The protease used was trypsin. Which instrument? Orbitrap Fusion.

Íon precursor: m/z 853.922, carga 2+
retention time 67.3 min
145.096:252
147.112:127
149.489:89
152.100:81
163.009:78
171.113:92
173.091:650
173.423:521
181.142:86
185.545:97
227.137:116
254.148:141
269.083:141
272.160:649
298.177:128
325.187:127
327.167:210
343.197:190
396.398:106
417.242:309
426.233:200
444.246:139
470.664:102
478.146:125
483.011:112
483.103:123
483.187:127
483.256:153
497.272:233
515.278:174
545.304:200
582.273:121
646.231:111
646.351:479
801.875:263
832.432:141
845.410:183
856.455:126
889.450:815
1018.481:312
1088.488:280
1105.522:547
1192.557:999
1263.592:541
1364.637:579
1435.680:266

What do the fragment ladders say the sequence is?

The precursor ion (m/z 853.922, charge 2+) has a neutral mass of 1705.829 Da.

y ladder as read from the C-terminus, with water plus a proton (19.018) as the base:
y1 147.112: +128.094 = K
y 417.242: +270.130 = a gap (could be N + R, in either order)
y 545.304: +128.062 = Q
y 646.351: +101.047 = T
y 832.432: +186.081 = W
y 889.450: +57.018 = G
y 1018.481: +129.031 = E
y 1105.522: +87.041 = S
y 1192.557: +87.035 = S
y 1263.592: +71.035 = A
y 1364.637: +101.045 = T
y 1435.680: +71.043 = A
Remaining mass between the last y ion and MH+: 271.16 = a gap (residues unknown)

Here is the b series, read from the N-terminus and starting from a proton (1.007):
b2 173.091: +172.084 = a gap (could be A + T, in either order)
b3 272.160: +99.069 = V
b4 343.197: +71.037 = A
b5 444.246: +101.049 = T
b6 515.278: +71.032 = A

These steps get as far as <172.084>VATASSEGWTQ<270.130>K, leaving the gaps open.

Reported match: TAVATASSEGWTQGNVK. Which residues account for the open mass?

TA weighs 172.085, for the gap of 172.084.
GNV weighs 270.133, for the gap of 270.130.
Peptide mass: 1705.827 Da (calculated).

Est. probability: 99%
Peak assignments: y1 = 147.112 | y4 = 417.242 | y5 = 545.304 | y6 = 646.351 | y7 = 832.432 | y8 = 889.450 | y9 = 1018.481 | y10 = 1105.522 | y11 = 1192.557 | y12 = 1263.592 | y13 = 1364.637 | y14 = 1435.680 | b2 = 173.091 | b3 = 272.160 | b4 = 343.197 | b5 = 444.246 | b6 = 515.278 | y10-NH3 = 1088.488 | b3-H2O = 254.148 | b4-H2O = 325.187 | b5-H2O = 426.233 | b6-H2O = 497.272 | a2 = 145.096 | prec-NH3++ = 845.410 | internal-AV = 171.113